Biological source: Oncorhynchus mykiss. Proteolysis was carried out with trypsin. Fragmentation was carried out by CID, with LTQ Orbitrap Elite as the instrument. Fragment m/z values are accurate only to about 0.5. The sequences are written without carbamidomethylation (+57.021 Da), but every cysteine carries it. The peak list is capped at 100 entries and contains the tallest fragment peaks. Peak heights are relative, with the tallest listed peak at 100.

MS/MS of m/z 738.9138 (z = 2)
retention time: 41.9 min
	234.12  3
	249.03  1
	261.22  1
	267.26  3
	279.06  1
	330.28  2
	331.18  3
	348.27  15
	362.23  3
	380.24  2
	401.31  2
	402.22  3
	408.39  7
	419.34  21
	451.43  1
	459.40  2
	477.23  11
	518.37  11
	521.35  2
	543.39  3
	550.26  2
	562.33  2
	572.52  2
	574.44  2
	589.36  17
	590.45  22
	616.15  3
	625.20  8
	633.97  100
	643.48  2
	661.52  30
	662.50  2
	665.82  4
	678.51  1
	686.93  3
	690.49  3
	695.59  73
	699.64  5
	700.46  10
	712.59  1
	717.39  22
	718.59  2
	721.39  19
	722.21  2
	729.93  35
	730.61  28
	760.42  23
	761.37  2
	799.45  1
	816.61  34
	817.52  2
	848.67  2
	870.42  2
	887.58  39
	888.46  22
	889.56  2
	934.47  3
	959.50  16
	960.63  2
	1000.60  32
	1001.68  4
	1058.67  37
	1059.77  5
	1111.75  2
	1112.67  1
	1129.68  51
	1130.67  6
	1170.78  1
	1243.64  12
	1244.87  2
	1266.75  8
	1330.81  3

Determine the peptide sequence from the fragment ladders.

In neutral form, the 2+ precursor at m/z 738.9138 has a mass of 1475.813 Da.

y series read C-terminus first; origin at water plus a proton (19.018):
y2 234.12: +215.10 = tentatively K/Q + S, or N + T, order unknown
y4 419.34: +185.22 = tentatively A + N, or G + K/Q, order unknown
y5 518.37: +99.03 = V
y6 589.36: +70.99 = A
y7 717.39: +128.03 = K/Q
y8 816.61: +99.22 = V
y9 887.58: +70.97 = A
y10 1000.60: +113.02 = L/I
y11 1129.68: +129.08 = E
y12 1266.75: +137.07 = H
End of the y ladder to MH+: 210.07 = tentatively L/I + P, order unknown

From a start of one proton (1.007), the b ions read from the N-terminal end:
b(n) 477.23: +476.22 = a gap that this step does not resolve
b(n) 590.45: +113.22 = L/I
b(n) 661.52: +71.07 = A
b(n) 760.42: +98.90 = V
b(n) 959.50: +199.08 = tentatively A + K/Q, order unknown
b(n) 1058.67: +99.17 = V
b(n) 1243.64: +184.97 = tentatively A + N, or G + K/Q, order unknown
b(n) 1330.81: +87.17 = S
From the final b ion to the whole peptide (MH+ minus water): 128.00 = K/Q

Result: <gap 210.07>HELAV(K/Q)AV<gap 184.97>S(K/Q), incomplete where a mass is shown. L = Leu or Ile.

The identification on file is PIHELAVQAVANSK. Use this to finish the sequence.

Gap 210.07 -> PI (210.137)
Gap 184.97 -> AN (185.080)
Total: 1475.810 Da calculated, 1475.813 Da from the precursor.

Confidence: confident, 99%
Labelled peaks: 234.12 is y(2); 331.18 is y(3)-NH3; 348.27 is y(3) or b(3); 402.22 is y(4)-NH3; 419.34 is y(4); 459.40 is b(4)-H2O; 477.23 is b(4); 518.37 is y(5); 589.36 is y(6); 590.45 is b(5); 633.97 is y(12)^2; 661.52 is b(6); 662.50 is b(6) iso1; 690.49 is y(13)^2; 700.46 is y(7)-NH3; 717.39 is y(7); 718.59 is y(7) iso1; 729.93 is parent-H2O^2; 760.42 is b(7); 761.37 is b(7) iso1; 816.61 is y(8); 817.52 is y(8) iso1; 887.58 is y(9); 959.50 is b(9); 960.63 is b(9) iso1; 1000.60 is y(10); 1001.68 is y(10) iso1; 1058.67 is b(10); 1059.77 is b(10) iso1; 1129.68 is y(11); 1130.67 is y(11) iso1; 1243.64 is b(12); 1266.75 is y(12); 1330.81 is b(13)